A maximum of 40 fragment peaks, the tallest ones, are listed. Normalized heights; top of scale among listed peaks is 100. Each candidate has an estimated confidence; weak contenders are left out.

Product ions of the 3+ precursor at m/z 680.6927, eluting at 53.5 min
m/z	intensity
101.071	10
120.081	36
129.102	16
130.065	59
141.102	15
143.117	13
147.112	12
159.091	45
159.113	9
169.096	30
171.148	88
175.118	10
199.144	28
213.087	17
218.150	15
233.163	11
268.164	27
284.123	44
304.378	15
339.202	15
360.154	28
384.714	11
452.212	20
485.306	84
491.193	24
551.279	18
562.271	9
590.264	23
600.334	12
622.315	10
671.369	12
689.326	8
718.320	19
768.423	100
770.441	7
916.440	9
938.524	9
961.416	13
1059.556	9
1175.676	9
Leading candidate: VVPDFMVQWGIPADPAVAK, 0.99
PTMs: none; Molecular formula: C96H146N22O25S; Monoisotopic mass: 2039.0550 Da; Cleavages seen: 10 of 18; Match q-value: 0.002; Neutral mass: 2039.056 Da
Identified fragments:
101.071	10	immonium Q
120.081	36	immonium F
129.102	16	y1-H2O
130.065	59	?
141.102	15	int PA-CO
143.117	13	?
147.112	12	y1
159.091	45	immonium W
159.113	9	y3²⁺
169.096	30	int PA
171.148	88	a2
175.118	10	?
199.144	28	b2
213.087	17	int PD
218.150	15	y2
233.163	11	?
268.164	27	int GIP
284.123	44	int PAD
304.378	15	?
339.202	15	int GIPA
360.154	28	int PDF
384.714	11	y8²⁺
452.212	20	int PADPA
485.306	84	y5
491.193	24	int PDFM
551.279	18	int PADPAV
562.271	9	?
590.264	23	int PDFMV
600.334	12	y6
622.315	10	?
671.369	12	y7
689.326	8	b6
718.320	19	int PDFMVQ
768.423	100	y8
770.441	7	?
916.440	9	?
938.524	9	y10
961.416	13	?
1059.556	9	?
1175.676	9	?

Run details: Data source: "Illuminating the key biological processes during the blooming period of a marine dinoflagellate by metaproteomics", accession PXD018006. Taxon: Prorocentrum donghaiense. Experimental condition: material: cells (field phytoplankton); setting: coastal sea, dinoflagellate bloom area; extract: tryptic peptides, high-pH reversed-phase fraction. The peptides result from digestion with trypsin. Instrument and fragmentation method: Q Exactive HF, HCD.